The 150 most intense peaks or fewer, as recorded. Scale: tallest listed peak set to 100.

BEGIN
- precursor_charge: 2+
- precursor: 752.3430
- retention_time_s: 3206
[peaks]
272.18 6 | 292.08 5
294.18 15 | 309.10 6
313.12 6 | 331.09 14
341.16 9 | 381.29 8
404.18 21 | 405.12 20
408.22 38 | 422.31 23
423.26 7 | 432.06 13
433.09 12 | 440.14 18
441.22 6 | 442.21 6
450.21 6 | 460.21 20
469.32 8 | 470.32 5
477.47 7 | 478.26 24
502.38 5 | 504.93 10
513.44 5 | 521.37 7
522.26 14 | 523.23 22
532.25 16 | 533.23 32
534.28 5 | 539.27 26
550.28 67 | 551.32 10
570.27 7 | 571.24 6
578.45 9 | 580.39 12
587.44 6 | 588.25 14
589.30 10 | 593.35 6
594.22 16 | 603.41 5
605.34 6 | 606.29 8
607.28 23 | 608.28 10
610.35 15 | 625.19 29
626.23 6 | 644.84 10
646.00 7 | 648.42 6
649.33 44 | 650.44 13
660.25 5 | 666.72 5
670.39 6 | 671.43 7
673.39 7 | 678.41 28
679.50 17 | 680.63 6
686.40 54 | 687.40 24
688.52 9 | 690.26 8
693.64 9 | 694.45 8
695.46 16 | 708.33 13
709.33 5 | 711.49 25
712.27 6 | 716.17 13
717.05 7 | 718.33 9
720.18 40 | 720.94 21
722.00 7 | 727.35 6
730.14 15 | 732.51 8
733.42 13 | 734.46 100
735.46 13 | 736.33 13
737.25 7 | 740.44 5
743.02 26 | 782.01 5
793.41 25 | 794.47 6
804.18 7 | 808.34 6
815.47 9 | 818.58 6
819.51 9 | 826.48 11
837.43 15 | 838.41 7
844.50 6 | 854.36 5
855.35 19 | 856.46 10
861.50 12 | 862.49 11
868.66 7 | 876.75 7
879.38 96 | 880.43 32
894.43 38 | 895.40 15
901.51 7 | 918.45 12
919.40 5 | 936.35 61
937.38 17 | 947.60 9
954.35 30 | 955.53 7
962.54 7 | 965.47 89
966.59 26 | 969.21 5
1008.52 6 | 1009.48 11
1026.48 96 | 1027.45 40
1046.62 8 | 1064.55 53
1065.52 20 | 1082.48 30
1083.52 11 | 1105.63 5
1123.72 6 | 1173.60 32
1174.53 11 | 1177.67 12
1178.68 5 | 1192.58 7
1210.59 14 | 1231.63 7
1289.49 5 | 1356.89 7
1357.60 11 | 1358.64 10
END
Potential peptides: {"SGAN(+0.98)FFETVQQM(+15.99)K": "95%"}
PTMs: deamidation on N4 and oxidation on M12; Formula: C65H98N16O23S; Precursor mass error: +0.2 ppm; Explained intensity: 40%; Bonds covered: 9 of 12; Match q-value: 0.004; Observed mass: 1502.671 Da
Fragment matches:
  294.18 y2
  313.12 b4-H2O
  331.09 b4
  404.18 y3-H2O
  422.31 y3
  423.26 y3 iso1
  450.21 a5
  460.21 b5-H2O
  478.26 b5
  532.25 y4-H2O
  533.23 y4-NH3
  534.28 y4-NH3 iso1
  550.28 y4
  551.32 y4 iso1
  607.28 b6-H2O
  608.28 b6-H2O iso1
  625.19 b6
  626.23 b6 iso1
  644.84 y10(2+)
  649.33 y5
  650.44 y5 iso1
  736.33 b7-H2O
  855.35 b8
  856.46 b8 iso1
  879.38 y7
  880.43 y7 iso1
  954.35 b9
  955.53 b9 iso1
  1008.52 y8-H2O
  1009.48 y8-NH3
  1026.48 y8
  1027.45 y8 iso1
  1064.55 b10-H2O
  1065.52 b10-H2O iso1
  1082.48 b10
  1083.52 b10 iso1
  1173.60 y9
  1174.53 y9 iso1
  1192.58 b11-H2O
  1210.59 b11
  1357.60 b12
  1358.64 b12 iso1

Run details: Enzymatic digestion was performed using trypsin. Setup: LTQ Orbitrap Velos, CID. Fragment tolerance: 0.5 m/z.